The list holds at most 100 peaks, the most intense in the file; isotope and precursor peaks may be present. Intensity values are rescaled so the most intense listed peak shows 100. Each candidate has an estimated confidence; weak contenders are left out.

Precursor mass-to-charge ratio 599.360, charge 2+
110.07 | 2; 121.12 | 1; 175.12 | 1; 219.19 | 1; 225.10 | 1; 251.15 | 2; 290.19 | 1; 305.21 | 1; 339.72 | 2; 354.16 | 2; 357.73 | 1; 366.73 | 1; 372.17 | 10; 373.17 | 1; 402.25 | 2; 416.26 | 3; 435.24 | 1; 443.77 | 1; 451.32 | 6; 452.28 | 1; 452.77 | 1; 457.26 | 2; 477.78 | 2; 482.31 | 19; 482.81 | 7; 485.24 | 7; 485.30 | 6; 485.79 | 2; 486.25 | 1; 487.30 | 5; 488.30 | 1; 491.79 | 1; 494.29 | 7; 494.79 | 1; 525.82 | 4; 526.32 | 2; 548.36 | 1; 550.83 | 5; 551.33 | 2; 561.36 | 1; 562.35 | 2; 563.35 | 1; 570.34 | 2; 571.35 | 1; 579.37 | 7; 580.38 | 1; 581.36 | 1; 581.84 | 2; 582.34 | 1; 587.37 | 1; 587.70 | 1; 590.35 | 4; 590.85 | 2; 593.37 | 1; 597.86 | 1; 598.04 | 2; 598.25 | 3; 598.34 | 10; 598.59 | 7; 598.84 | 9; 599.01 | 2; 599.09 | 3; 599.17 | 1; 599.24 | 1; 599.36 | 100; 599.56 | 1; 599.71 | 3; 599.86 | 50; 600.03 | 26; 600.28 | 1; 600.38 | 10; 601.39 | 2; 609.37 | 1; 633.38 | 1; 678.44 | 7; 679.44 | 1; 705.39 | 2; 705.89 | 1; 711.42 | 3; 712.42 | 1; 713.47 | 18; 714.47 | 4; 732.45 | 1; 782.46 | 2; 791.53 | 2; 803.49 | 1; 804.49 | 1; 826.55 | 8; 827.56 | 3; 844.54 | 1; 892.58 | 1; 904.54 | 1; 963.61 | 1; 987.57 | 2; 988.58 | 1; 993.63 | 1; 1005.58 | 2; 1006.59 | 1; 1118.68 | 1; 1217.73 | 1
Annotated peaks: 110.07 -> Imm-H | 121.12 -> reporter | 175.12 -> y1 | 225.10 -> int(SH) | 251.15 -> int(HI) | 354.16 -> b3-H2O | 372.17 -> b3 | 373.17 -> b3 M+1 | 416.26 -> y4 | 482.31 -> y9++ | 482.81 -> y9++ M+1 | 487.30 -> y5 | 488.30 -> y5 M+1 | 525.82 -> y10++ | 526.32 -> y10++ M+1 | 590.35 -> precursor-H2O++ | 590.85 -> precursor-H2O++ M+1 | 599.36 -> precursor++ | 599.86 -> precursor++ M+1 | 711.42 -> b6 | 712.42 -> b6 M+1 | 713.47 -> y7 | 714.47 -> y7 M+1 | 782.46 -> b7 | 826.55 -> y8 | 827.56 -> y8 M+1 | 963.61 -> y9 | 1005.58 -> b10-H2O | 1006.59 -> b10-H2O M+1
Match: FSHILIAGLAR (prob. 99%)
Modifications: none; Chemical formula: C56H92N16O13; Calculated mass: 1196.7030 Da; Share of listed intensity explained: 58%; Bond coverage: 7 of 10; Source protein: KOW domain-containing protein (PHATRDRAFT_17846, B7FQQ4); Location: 37-47; Protein's organism: Phaeodactylum tricornutum

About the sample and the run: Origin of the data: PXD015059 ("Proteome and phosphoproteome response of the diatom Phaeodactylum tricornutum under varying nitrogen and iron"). organism=Phaeodactylum tricornutum. Recorded for this sample: material: cells. Proteins were cut into peptides with trypsin. Source instrument: LTQ Orbitrap Velos.